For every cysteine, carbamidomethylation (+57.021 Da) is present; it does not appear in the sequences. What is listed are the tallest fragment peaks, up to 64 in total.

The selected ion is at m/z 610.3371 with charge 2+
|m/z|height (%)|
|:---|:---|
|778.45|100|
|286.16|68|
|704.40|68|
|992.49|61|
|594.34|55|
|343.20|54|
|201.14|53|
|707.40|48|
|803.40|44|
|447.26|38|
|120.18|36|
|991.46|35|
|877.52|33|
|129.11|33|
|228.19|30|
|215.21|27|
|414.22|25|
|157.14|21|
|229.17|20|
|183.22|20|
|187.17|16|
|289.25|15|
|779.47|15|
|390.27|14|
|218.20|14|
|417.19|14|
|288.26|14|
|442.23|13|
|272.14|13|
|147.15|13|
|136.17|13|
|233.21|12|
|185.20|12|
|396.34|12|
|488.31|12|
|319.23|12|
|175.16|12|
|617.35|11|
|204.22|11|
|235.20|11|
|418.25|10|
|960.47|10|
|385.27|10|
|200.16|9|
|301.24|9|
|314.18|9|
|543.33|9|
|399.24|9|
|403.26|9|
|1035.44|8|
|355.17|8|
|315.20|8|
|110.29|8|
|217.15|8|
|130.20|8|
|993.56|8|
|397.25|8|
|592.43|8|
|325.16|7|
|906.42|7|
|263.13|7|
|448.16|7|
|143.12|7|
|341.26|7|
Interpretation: GAVDVALFGTAAK
Conf.: almost certain
Elemental formula: C55H90N14O17
Calculated mass: 1218.6608 Da
Explained intensity: 52%
Cleavages seen: 11 of 12
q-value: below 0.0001
Protein: Uncharacterized protein (SPN3US_0053, G5DEE6)
Order taken from the database: G1-A2
Explained peaks: {"imm F": 120.18, "b2": 129.11, "y1": 147.15, "a3 or y2-H2O": 200.16, "y2-NH3": 201.14, "y2": 218.20, "b3": 228.19, "y3-NH3": 272.14, "y3": 289.25, "b4-H2O": 325.16, "b4": 343.20, "y4": 390.27, "a5": 414.22, "b5": 442.23, "y5": 447.26, "y5 M+1": 448.16, "y6": 594.34, "y7": 707.40, "y8": 778.45, "y8 M+1": 779.47, "y9": 877.52, "y10": 992.49, "y10 M+1": 993.56}

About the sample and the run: Organism(s): Salmonella phage SPN3US. The proteins underwent trypsin digestion. Acquisition instrument: Orbitrap Fusion Lumos. Low-resolution MS/MS; allow 0.5 m/z on fragment masses.